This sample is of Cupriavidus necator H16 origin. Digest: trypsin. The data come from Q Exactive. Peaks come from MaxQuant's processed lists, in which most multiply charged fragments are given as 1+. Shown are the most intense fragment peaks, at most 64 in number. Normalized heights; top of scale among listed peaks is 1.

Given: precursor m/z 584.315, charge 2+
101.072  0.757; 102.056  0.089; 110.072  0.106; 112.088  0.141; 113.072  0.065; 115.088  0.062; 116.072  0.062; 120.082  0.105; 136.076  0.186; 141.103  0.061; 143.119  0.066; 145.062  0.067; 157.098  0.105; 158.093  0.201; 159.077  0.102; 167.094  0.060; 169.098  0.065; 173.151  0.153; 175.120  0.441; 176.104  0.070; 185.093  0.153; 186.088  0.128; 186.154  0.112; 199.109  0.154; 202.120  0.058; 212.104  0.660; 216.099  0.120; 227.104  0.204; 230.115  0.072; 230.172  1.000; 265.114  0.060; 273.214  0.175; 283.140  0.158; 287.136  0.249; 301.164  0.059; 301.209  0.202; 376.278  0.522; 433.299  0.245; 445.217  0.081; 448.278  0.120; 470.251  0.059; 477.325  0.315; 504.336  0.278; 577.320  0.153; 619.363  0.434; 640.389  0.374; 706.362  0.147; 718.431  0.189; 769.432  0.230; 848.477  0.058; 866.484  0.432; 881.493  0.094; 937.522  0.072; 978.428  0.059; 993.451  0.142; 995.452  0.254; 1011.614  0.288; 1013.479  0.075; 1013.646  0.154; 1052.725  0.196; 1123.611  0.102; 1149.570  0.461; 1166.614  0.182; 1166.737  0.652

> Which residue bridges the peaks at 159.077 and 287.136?
Between the peaks lies a gap of 128.059, matching glutamine (Q), for which the residue mass is 128.059.

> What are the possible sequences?
  TGQYVDAGK[TMT6plex], 0.99

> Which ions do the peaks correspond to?
* 101.072 = Imm-Q
* 136.076 = Imm-Y
* 159.077 = b2
* 230.172 = tag ion
* 287.136 = b3
* 376.278 = y1
* 433.299 = y2
* 504.336 = y3
* 619.363 = y4
* 718.431 = y5
* 881.493 = y6

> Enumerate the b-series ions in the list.
b2 and b3.

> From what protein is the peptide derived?
3-hydroxyacyl-CoA dehydrogenase/enoyl-CoA hydratase family protein (H16_A0461, Q0KEG0), residues 306 to 314.

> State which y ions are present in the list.
y1, y2, y3, y4, y5 and y6.

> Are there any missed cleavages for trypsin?
No.